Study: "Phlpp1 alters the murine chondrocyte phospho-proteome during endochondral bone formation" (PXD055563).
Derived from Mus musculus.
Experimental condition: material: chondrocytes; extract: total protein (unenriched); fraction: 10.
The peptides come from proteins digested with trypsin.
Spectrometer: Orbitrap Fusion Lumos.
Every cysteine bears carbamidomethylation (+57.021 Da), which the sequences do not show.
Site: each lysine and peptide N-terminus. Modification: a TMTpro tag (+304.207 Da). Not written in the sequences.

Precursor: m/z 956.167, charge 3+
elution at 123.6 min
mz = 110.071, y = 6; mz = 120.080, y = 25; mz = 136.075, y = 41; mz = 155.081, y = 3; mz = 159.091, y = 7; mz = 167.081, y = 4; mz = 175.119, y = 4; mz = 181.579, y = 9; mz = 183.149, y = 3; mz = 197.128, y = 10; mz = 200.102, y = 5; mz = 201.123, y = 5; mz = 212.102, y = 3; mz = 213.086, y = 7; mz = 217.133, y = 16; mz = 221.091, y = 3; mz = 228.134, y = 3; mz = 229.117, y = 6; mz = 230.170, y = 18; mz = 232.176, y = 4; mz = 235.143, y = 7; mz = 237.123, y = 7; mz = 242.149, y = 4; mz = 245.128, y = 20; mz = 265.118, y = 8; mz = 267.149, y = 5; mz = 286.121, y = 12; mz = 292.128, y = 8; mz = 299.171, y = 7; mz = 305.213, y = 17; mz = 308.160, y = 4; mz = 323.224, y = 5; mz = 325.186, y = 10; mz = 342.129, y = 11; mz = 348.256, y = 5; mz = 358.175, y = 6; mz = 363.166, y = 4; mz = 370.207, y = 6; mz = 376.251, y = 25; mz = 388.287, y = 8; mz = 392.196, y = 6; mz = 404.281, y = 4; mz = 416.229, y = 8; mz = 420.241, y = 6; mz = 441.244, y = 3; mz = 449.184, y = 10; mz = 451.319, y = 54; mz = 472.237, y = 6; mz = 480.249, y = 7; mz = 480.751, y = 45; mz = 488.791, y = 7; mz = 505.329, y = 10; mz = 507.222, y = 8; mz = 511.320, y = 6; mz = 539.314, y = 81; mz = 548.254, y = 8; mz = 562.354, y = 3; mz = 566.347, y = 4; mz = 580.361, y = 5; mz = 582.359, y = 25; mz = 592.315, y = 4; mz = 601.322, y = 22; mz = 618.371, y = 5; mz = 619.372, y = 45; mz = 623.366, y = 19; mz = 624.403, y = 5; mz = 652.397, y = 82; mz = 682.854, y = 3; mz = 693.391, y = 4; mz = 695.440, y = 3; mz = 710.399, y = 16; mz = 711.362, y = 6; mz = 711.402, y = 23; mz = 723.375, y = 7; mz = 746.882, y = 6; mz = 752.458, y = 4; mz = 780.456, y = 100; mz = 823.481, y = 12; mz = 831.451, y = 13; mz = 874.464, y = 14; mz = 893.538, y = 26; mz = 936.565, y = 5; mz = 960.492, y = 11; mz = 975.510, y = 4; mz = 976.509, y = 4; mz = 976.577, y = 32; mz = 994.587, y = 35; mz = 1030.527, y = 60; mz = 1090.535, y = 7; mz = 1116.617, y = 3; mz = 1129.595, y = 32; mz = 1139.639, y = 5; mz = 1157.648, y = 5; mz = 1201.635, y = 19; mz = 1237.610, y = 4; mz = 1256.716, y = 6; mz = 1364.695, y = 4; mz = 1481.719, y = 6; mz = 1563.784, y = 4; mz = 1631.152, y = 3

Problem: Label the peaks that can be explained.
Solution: y1 (451.319); y2 (582.359); y3 (711.402); y4 (874.464); y5 (975.510); y6 (1090.535); y7 (1237.610); y9 (1481.719); b1 (376.251); b2 (539.314); b3 (652.397); b4 (780.456); b5 (893.538); b6 (994.587); b7 (1157.648); b8 (1256.716); y3-H2O (693.391); b6-H2O (976.577); b7-H2O (1139.639); a1 (348.256); a2 (511.320); a3 (624.403); a4 (752.458); int. VE-CO (201.123); int. PF-CO (217.133); int. VE (229.117); int. TY-CO (237.123); int. IQ (242.149); int. PF (245.128); int. TY (265.118); int. PFF (392.196); int. PFFD (507.222); Imm-F (120.080); Imm-Y (136.075); intact tag (305.213); y5+i (976.509)

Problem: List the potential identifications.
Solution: AYIQITYVEPFFDTYEMK (near certain)
Probable co-eluting peptide: SINPDEAVAYGAAVQAAILSGDK (3+), giving b2 (505.329); y2 (566.347); b3 (619.372); y3 (623.366); y4 (710.399); y5 (823.481); b5 (831.451); y6 (936.565); b6 (960.492); b9 (1201.635); b10 (1364.695); b13 (1563.784)